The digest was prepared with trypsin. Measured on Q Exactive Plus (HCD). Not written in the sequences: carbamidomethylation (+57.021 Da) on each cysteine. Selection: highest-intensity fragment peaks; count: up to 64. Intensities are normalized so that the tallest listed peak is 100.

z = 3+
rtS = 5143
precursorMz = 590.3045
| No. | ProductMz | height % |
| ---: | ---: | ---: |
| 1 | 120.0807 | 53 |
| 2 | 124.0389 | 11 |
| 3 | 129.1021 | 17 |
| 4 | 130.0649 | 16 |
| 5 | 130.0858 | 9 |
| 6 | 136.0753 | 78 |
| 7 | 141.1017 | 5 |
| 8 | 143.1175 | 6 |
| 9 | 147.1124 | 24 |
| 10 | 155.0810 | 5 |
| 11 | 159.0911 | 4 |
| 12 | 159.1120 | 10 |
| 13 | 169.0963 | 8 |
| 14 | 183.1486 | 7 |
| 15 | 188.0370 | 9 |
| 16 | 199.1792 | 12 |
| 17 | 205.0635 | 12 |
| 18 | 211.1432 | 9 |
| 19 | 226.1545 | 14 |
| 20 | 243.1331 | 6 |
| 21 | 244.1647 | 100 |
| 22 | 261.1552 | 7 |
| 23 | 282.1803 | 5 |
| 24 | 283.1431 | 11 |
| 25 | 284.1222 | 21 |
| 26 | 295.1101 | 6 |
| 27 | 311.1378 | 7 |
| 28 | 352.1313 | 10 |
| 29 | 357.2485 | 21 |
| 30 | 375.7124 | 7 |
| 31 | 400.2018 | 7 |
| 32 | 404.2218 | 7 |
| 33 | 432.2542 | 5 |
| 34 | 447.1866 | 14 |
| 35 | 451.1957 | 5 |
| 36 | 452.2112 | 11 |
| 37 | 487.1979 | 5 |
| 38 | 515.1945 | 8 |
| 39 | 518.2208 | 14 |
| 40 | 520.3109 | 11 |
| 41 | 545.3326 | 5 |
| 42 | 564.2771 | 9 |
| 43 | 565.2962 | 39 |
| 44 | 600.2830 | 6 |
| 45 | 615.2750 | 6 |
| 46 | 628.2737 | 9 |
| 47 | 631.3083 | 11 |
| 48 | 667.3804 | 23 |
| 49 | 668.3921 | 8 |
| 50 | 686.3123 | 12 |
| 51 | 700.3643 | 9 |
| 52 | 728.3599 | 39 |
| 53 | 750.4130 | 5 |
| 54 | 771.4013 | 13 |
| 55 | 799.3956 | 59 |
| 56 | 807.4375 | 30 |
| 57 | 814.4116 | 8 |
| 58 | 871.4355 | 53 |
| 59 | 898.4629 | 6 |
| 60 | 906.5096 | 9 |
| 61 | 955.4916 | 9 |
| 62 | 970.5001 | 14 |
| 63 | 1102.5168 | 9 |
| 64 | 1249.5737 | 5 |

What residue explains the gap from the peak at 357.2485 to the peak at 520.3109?
The gap amounts to 163.0624; the matching residue is tyrosine (Y) at residue mass 163.0633.

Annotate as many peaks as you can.
| m/z | ion |
|---|---|
| 147.1124 | y1 +K |
| 244.1647 | y2 +P |
| 357.2485 | y3 +L |
| 520.3109 | y4 +Y |
| 667.3804 | y5 +F |
| 814.4116 | y6 +M(+15.99) |
| 871.4355 | y7 +G |
| 970.5001 | y8 +V |
| 211.1432 | b2 +LP |
| 282.1803 | b3 +A |
| 565.2962 | b6 +PGE |
| 728.3599 | b7 +Y |
| 799.3956 | b8 +A |
| 898.4629 | b9 +V |
| 955.4916 | b10 +G |
| 1102.5168 | b11 +M(+15.99) |
| 129.1021 | y1-H2O |
| 130.0858 | y1-NH3 |
| 226.1545 | y2-H2O |
| 750.4130 | y6-CH4SO |
| 807.4375 | y7-CH4SO |
| 906.5096 | y8-CH4SO |
| 183.1486 | a2 |
| 700.3643 | a7 |
| 771.4013 | a8 |
| 141.1017 | internal PA-CO |
| 155.0810 | internal PG |
| 169.0963 | internal PA |
| 205.0635 | internal GM(+15.99) |
| 283.1431 | internal FY-CO |
| 284.1222 | internal PGE |
| 295.1101 | internal M(+15.99)F |
| 311.1378 | internal FY |
| 352.1313 | internal GM(+15.99)F |
| 447.1866 | internal PGEY |
| 452.2112 | internal PAPGE |
| 515.1945 | internal GM(+15.99)FY |
| 518.2208 | internal PGEYA |
| 615.2750 | internal PAPGEY |
| 120.0807 | imm(F) |
| 136.0753 | imm(Y) |

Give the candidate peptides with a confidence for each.
LPAPGEYAVGM(+15.99)FYLPK (99%)

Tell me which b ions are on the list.
b2, b3, b6, b7, b8, b9, b10 and b11.